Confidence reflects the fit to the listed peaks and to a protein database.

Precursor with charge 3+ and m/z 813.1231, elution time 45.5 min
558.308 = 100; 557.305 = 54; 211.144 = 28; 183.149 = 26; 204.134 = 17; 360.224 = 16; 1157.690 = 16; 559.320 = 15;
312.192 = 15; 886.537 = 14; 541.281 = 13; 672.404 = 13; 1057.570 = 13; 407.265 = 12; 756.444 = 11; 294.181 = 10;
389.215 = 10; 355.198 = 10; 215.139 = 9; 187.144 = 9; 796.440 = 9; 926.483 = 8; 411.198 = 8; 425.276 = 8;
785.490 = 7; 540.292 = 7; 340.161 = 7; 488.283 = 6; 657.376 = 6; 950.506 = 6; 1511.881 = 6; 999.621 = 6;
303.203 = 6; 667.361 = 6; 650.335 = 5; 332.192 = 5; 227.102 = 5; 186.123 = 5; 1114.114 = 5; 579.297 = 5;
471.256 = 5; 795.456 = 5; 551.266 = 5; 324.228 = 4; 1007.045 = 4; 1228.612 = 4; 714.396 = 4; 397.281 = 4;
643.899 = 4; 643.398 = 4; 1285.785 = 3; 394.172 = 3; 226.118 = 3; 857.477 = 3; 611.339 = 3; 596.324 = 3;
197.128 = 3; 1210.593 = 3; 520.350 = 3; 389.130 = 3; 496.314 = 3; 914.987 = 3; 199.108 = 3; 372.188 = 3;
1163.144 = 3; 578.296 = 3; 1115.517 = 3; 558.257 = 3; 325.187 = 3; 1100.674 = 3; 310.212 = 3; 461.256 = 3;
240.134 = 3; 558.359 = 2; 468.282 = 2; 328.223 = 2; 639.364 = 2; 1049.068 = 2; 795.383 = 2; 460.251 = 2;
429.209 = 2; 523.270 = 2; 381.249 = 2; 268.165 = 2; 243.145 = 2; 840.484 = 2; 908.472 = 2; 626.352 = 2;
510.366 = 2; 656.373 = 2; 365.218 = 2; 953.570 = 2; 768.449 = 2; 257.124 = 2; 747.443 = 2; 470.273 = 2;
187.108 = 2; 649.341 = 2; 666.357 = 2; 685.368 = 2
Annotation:
- y2 +GK, 204.134
- y3 +V, 303.203
- y4 +G, 360.224
- y5 +Q, 488.283
- y6 +A, 559.320
- y7 +I, 672.404
- y8 +I, 785.490
- y9 +T, 886.537
- y10 +I, 999.621
- y11 +T, 1100.674
- y12 +G, 1157.690
- y13 +K, 1285.785
- y13²⁺, 643.398
- y15 +PE, 1511.881
- y15²⁺, 756.444
- y17²⁺ +SD, 857.477
- y18²⁺ +D, 914.987
- y19²⁺ +A, 950.506
- y20²⁺ +I, 1007.045
- y21²⁺ +T, 1057.570
- y22²⁺ +L, 1114.114
- b2 +IP, 211.144
- b3 +L, 324.228
- b4 +T, 425.276
- b9, 926.483
- y2-H2O, 186.123
- y2-NH3, 187.108
- y5-NH3, 471.256
- y15-H2O²⁺, 747.443
- y21-NH3²⁺, 1049.068
- b4-H2O, 407.265
- b5-H2O, 520.350
- b9-H2O, 908.472
- a2, 183.149
- a4, 397.281
- internal-AQG, 257.124
- internal-PLT-H2O, 294.181
- internal-LTI-H2O, 310.212
- internal-PLT, 312.192
- internal-LTI, 328.223
- internal-PEK, 355.198
- internal-ADSD, 389.130
- internal-PLTIA, 496.314
- internal-PLTIAD, 611.339
- internal-PEKGTI, 626.352
- y13²⁺+i, 643.899
Assignment: IPLTIADSDPEKGTITIIAQGVGK
Conf.: very strong, 99%
PTMs: none; Elemental formula: C108H185N27O36; Monoisotopic mass: 2436.3476 Da; Precursor error: -0.0 ppm; From protein: Hydrogenase, putative (CT0474, Q8KF58); Protein positions: 45-68; Protein's organism: Chlorobaculum tepidum; Measured neutral mass: 2436.347 Da

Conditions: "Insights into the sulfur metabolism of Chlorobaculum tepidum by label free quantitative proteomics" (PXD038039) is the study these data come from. Source species: Chlorobaculum tepidum TLS. Sample conditions: material: extracellular sulfur globules; time: 40 hours post incubation. The protease used was trypsin. Dissociation method: HCD.